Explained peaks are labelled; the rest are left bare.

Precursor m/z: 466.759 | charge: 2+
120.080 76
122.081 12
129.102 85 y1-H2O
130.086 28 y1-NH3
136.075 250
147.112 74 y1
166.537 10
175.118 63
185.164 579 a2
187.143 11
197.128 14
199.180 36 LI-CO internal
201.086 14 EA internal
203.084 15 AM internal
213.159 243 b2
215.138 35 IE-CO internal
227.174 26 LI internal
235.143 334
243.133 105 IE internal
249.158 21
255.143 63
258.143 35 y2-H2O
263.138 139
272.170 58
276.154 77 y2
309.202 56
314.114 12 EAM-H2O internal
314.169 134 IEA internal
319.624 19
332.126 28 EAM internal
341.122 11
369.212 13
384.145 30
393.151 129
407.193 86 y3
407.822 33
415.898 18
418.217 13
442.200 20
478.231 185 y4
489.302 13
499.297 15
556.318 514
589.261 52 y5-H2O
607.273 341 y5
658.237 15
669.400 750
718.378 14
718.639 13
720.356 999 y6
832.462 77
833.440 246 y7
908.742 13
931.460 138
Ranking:
#1 VLIEAMEK (prob. 99%)
Mods: none | Formula: C41H73N9O13S | Monoisotopic mass: 931.5049 Da | Matched intensity: 54% | Bonds covered: 7 of 7 | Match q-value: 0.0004

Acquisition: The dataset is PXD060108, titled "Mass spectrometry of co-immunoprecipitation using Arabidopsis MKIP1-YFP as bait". The biological material was derived from Arabidopsis thaliana. Sample conditions: strain: Col-0; extract: anti-YFP co-immunoprecipitate. Protein cleavage by trypsin. The mass spectrometer used for acquisition was Q Exactive. Multiply charged fragments may be listed at their singly charged m/z, since the data were charge-deconvoluted.